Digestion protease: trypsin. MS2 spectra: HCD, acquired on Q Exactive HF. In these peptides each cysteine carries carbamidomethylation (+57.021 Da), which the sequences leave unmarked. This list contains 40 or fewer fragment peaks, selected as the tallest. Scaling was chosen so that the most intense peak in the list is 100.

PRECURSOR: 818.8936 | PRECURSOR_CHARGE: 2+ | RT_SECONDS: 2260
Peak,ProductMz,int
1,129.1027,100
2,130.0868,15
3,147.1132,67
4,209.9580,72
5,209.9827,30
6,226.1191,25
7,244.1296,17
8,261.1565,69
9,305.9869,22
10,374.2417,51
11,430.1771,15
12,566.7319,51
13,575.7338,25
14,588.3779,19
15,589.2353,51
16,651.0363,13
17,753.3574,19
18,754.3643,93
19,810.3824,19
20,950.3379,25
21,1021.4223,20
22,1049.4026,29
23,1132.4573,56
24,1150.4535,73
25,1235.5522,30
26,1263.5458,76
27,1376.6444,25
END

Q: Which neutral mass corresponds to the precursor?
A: From (m/z − 1.00728) × 2 we get 1635.773 Da.

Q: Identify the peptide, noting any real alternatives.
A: REMGDNCSVTILNK, probability 99%

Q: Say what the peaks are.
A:
129.1027	y1-H2O
130.0868	y1-NH3
147.1132	y1
244.1296	y2-NH3
261.1565	y2
374.2417	y3
566.7319	b10-H2O++
575.7338	b10++
588.3779	y5
589.2353	b5
810.3824	p-NH3++
950.3379	b8
1021.4223	a9
1049.4026	b9
1132.4573	b10-H2O
1150.4535	b10
1235.5522	a11
1263.5458	b11
1376.6444	b12